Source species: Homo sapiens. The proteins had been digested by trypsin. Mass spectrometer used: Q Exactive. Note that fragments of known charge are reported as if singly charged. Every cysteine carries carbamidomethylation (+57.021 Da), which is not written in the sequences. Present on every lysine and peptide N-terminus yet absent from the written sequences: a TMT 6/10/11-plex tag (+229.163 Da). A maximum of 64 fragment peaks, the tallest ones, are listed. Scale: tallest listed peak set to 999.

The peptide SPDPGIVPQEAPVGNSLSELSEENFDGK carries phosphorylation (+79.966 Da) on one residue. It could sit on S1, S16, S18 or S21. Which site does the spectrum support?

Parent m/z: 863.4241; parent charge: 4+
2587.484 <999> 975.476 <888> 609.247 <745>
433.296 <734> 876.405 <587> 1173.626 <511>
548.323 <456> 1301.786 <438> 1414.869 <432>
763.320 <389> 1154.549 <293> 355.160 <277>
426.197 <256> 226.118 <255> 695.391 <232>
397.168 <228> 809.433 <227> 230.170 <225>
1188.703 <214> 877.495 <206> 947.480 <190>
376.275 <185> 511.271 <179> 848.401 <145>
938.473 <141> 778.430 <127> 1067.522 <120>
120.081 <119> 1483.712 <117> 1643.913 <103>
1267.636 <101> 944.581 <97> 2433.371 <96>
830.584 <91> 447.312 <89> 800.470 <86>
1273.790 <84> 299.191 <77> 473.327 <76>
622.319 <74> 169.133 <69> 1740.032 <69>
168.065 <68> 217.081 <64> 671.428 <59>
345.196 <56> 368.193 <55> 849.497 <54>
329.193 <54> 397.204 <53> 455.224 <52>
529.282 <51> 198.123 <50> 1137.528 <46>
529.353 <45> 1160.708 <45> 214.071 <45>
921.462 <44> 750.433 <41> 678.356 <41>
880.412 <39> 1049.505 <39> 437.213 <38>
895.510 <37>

Compatible with b_3 at 609.247, b_6 at 876.405 and b_7 at 975.476: S1. Not compatible: S16. Take b_3 at 609.247, b_6 at 876.405 and b_7 at 975.476: this evidence fits S1 and not S18. Ion evidence (b_5 at 763.320, b_6 at 876.405 and b_7 at 975.476) fits S1, not S21. The residue carrying it is S1: S(ph)PDPGIVPQEAPVGNSLSELSEENFDGK.

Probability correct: 99%
Ions assigned:
120.081,imm(F)
198.123,int PQ-28
217.081,int SE
226.118,int PQ
230.170,cleaved tag
355.160,int PQE
368.193,int PVGN
376.275,y_1
397.168,b_1
397.204,int EAPV
426.197,int PQEA
433.296,y_2
455.224,int PVGNS
511.271,b_3-98
548.323,y_3
609.247,b_3
622.319,int PQEAPV
695.391,y_4
763.320,b_5
778.430,b_6-98
809.433,y_5
876.405,b_6
877.495,b_7-98
938.473,y_6
947.480,a_7
975.476,b_7
1049.505,y_7-18
1067.522,y_7
1137.528,y_8-17
1154.549,y_8
1267.636,y_9
1483.712,y_11